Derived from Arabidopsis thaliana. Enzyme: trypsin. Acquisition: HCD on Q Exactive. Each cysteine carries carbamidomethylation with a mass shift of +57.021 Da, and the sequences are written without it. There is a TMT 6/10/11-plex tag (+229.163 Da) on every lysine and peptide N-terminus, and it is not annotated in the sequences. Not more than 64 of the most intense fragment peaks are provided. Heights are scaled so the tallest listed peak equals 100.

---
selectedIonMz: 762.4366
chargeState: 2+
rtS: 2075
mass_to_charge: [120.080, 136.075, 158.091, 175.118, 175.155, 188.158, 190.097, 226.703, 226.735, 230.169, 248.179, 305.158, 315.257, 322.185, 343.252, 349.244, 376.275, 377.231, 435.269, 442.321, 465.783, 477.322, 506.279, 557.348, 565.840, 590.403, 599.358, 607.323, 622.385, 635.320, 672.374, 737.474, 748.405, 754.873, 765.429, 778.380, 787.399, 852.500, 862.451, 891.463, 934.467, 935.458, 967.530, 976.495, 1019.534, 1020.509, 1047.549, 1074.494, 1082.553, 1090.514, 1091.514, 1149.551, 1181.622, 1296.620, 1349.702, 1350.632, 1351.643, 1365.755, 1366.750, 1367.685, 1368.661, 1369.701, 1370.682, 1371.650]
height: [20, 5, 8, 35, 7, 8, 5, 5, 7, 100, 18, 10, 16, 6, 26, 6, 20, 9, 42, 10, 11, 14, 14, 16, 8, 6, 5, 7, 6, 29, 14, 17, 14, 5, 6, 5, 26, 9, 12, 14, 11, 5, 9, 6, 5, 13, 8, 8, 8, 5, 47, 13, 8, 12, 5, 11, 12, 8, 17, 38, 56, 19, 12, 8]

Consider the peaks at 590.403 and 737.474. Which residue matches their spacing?
The spacing comes out at 147.071. That corresponds to phenylalanine (F), residue mass 147.068.

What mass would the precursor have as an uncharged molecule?
Neutral mass = 2 × (m/z − 1.00728) = 1522.859 Da.

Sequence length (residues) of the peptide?
9 residues long.

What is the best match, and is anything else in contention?
LVDDDFLTK
P(correct): 0.99
Next best: n/a

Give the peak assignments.
- y1, 376.275
- y2, 477.322
- y3, 590.403
- y4, 737.474
- y5, 852.500
- y6, 967.530
- y7, 1082.553
- y8, 1181.622
- b1, 343.252
- b2, 442.321
- b3, 557.348
- b4, 672.374
- b5, 787.399
- b6, 934.467
- b7, 1047.549
- a1, 315.257
- Imm-F, 120.080
- tag ion, 230.169
- b6 13C, 935.458
Apparently also in the isolation window: FEELNNDLFR (2+, m/z 763.39): y1 175.118, y2 322.185, y3 435.269, b2 506.279, b3 635.320, b4 748.405, y6 778.380, b5 862.451, y7 891.463, b6 976.495, y8 1020.509, b7 1091.514, y9 1149.551